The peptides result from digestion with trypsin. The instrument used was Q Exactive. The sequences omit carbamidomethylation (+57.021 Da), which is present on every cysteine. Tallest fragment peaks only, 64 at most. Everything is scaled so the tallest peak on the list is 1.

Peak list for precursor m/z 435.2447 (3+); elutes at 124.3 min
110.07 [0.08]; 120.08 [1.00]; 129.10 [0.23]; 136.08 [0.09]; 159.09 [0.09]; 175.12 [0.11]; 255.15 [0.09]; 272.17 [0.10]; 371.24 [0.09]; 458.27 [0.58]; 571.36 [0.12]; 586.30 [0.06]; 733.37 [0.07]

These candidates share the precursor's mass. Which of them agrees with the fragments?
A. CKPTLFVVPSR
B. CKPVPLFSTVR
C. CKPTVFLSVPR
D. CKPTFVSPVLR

Answer: C
Compare the matched b and y ions: 2 for A, 1 for B, 7 for C and 3 for D.

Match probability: 0.98
Peaks accounted for: 120.08: imm(F); 458.27: y4; 571.36: y5; 175.12: y1; 272.17: y2; 371.24: y3; 255.15: y2-NH3; 733.37: b6; 586.30: b5